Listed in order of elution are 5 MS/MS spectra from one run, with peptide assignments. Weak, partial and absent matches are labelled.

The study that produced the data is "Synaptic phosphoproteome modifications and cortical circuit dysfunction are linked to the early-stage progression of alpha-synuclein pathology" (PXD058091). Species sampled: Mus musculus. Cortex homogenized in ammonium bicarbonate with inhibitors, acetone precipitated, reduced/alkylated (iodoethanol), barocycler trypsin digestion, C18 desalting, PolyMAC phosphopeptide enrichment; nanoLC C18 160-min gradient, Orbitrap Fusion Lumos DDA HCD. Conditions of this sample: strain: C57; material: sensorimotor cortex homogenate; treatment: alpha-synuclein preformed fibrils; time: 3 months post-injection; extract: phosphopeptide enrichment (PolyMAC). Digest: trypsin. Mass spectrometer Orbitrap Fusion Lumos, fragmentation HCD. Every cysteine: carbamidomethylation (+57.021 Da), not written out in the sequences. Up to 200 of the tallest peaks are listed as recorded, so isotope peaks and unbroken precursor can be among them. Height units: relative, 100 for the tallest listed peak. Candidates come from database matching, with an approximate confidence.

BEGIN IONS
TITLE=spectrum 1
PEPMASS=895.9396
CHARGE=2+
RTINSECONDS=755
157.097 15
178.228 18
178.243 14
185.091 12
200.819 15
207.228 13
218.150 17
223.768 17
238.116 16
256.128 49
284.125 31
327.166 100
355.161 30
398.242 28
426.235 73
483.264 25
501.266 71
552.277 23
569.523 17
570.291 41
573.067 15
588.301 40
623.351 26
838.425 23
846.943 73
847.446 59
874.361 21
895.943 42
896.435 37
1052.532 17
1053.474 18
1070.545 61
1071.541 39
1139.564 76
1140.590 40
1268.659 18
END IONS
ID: SPAAVKS[Phospho]PGEAKSPGEAK
Assignment confidence: 0.99
Bonds covered: 8 of 17
Species: Mus musculus
Peak identities:
a2 157.10
b2 185.09
y2 218.15
b3-H2O 238.12
b3 256.13
int. PGE 284.13
b4 327.17
int. PGEA 355.16
a5 398.24
b5 426.24
y5 501.27
y6-H2O 570.29
y6 588.30
b7-H3PO4 623.35
precursor-H3PO4++ 846.94
precursor-H3PO4++ isotope 847.45
precursor++ 895.94
y11-H2O 1052.53
y11 1070.55
y11 isotope 1071.54
y12-H3PO4 1139.56

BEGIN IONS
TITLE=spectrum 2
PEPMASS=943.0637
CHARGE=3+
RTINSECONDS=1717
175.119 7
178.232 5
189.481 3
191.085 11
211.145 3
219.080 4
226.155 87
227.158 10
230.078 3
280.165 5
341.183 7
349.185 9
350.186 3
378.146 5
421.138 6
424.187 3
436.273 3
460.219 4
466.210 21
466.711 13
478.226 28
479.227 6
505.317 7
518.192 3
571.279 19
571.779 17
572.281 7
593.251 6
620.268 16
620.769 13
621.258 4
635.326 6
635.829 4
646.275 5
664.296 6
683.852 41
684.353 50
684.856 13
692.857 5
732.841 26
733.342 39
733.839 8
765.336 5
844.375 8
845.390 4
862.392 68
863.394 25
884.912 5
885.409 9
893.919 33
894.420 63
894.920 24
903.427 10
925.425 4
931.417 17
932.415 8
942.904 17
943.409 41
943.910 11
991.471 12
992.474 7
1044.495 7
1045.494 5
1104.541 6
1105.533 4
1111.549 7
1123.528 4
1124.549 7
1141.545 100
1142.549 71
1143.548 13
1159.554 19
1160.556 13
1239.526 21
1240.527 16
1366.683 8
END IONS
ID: T[Phospho]AKM[Oxidation]MQRSMSDPKPLS[Phospho]PTADESSR
Assignment confidence: 0.35
Other possibilities: T[Phospho]AKMM[Oxidation]QRSMSDPKPLS[Phospho]PTADESSR 0.35; T[Phospho]AKMMQRSM[Oxidation]SDPKPLS[Phospho]PTADESSR 0.15; TAKM[Oxidation]MQRS[Phospho]MSDPKPLS[Phospho]PTADESSR 0.05
Same sequence; the site is what is uncertain.
Species: Mus musculus
Peak identities under the best match:
y1 175.12
int. SM-CO 191.09
int. PL 211.15
int. SM 219.08
int. PK 226.16
int. PK isotope 227.16
int. DPK 341.18
y3 349.19
y3 isotope 350.19
int. PLS[Phospho] 378.15
int. SMSD 421.14
y4-H2O 460.22
y9-H3PO4++ 466.21
y9-H3PO4++ isotope 466.71
y4 478.23
y4 isotope 479.23
y11-H3PO4++ 571.28
y11-H3PO4++ isotope 571.78
y11-H3PO4++ 2nd isotope 572.28
y5 593.25
y11++ 620.27
y11++ isotope 620.77
y12-H3PO4++ 635.33
y12-H3PO4++ isotope 635.83
y6-H2O 646.28
y6 664.30
y13-H3PO4++ 683.85
y13-H3PO4++ isotope 684.35
y13-H3PO4++ 2nd isotope 684.86
y13++ 732.84
y13++ isotope 733.34
y13++ 2nd isotope 733.84
y7 765.34
y8-H2O 844.38
y8 862.39
y8 isotope 863.39
y17-H3PO4++ 893.92
y17-H3PO4++ isotope 894.42
y17-H3PO4++ 2nd isotope 894.92
y9-H3PO4 931.42
y9-H3PO4 isotope 932.42
y10-H3PO4 1044.50
y10-H3PO4 isotope 1045.49
y11-H3PO4 1141.55
y11-H3PO4 isotope 1142.55
y11-H3PO4 2nd isotope 1143.55
y11 1239.53
y11 isotope 1240.53

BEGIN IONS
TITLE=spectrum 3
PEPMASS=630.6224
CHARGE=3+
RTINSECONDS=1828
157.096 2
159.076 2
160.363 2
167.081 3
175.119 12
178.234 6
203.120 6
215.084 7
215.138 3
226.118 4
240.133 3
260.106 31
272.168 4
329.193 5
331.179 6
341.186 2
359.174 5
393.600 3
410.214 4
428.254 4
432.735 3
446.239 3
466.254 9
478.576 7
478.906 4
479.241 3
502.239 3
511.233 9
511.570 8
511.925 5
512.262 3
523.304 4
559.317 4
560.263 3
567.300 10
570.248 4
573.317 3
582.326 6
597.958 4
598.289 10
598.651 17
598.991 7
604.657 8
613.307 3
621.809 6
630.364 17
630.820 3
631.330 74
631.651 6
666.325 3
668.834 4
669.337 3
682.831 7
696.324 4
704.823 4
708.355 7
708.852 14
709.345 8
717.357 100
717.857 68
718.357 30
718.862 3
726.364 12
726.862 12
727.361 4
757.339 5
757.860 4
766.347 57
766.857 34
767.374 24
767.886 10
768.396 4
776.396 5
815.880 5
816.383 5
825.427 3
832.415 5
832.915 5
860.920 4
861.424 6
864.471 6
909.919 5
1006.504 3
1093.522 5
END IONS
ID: AGMVPSRS[Phospho]CPSITHGPR
Assignment confidence: 0.75
Other possibilities: AGMVPS[Phospho]RSCPSITHGPR 0.20
Same sequence; the site is what is uncertain.
Species: Mus musculus
Peak identities under the best match:
y1 175.12
int. IT 215.14
b3 260.11
y2 272.17
y3 329.19
a4 331.18
b4 359.17
y8++ 432.74
y4 466.25
y5 567.30
precursor-H3PO4+++ 597.96
y12-H3PO4++ 668.83
y12-H3PO4++ isotope 669.34
y13-H3PO4++ 717.36
y13-H3PO4++ isotope 717.86
y13-H3PO4++ 2nd isotope 718.36
y13-H3PO4++ 3rd isotope 718.86
y13-H2O++ 757.34
y13++ 766.35
y14++ 815.88
y14++ isotope 816.38
y15-H3PO4++ 832.42
y15-H3PO4++ isotope 832.92
y16-H3PO4++ 860.92
y16-H3PO4++ isotope 861.42
y8 864.47
y16++ 909.92
y10-H3PO4 1093.52

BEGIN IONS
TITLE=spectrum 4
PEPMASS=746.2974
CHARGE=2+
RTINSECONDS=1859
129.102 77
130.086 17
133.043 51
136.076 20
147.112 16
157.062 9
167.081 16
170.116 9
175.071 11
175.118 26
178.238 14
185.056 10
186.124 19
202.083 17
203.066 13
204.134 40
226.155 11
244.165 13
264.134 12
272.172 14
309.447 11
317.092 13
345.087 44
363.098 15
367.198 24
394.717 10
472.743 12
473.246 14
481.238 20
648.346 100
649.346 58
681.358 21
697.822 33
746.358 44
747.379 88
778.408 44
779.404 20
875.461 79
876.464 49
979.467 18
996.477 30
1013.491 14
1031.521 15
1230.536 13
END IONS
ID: DSCSS[Phospho]PPSLNYGK
Assignment confidence: 0.98
Bonds covered: 9 of 12
Species: Mus musculus
Peak identities:
y1-H2O 129.10
y1-NH3 130.09
C(cam) immonium 133.04
Y immonium 136.08
y1 147.11
a2 175.07
b2-H2O 185.06
y2-H2O 186.12
b2 203.07
y2 204.13
b3-H2O 345.09
b3 363.10
y3 367.20
y9-H3PO4++ 472.74
y9-H3PO4++ isotope 473.25
y4 481.24
y6 681.36
y7 778.41
y8 875.46
y8 isotope 876.46
y10-H3PO4 1031.52

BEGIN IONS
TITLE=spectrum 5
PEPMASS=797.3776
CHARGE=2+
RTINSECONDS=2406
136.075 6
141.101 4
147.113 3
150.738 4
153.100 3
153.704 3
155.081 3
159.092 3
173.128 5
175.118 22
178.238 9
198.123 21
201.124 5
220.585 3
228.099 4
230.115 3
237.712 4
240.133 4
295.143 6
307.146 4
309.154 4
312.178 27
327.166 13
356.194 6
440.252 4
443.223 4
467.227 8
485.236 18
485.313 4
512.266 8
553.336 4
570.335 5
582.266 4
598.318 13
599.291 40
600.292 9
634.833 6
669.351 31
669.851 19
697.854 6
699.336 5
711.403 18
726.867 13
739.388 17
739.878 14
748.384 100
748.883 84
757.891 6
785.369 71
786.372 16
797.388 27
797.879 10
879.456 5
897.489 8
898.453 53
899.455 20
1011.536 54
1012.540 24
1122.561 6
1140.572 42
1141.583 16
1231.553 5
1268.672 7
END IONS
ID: TGS[Phospho]KELLWSAEHR
Assignment confidence: 0.95
Bonds covered: 8 of 12
Species: Mus musculus
Peak identities:
W immonium 159.09
y1 175.12
b3-H3PO4 228.10
y2 312.18
b4-H3PO4 356.19
b5-H3PO4 485.24
y5-NH3 582.27
b6-H3PO4 598.32
y5 599.29
y5 isotope 600.29
y10++ 634.83
y11-H3PO4++ 669.35
y11-H3PO4++ isotope 669.85
b7-H3PO4 711.40
precursor-H3PO4++ 748.38
precursor-H3PO4++ isotope 748.88
y6 785.37
y6 isotope 786.37
b8-H3PO4 897.49
y7 898.45
y7 isotope 899.46
y8 1011.54
y8 isotope 1012.54
y9-H2O 1122.56
y9 1140.57
y9 isotope 1141.58
y10 1268.67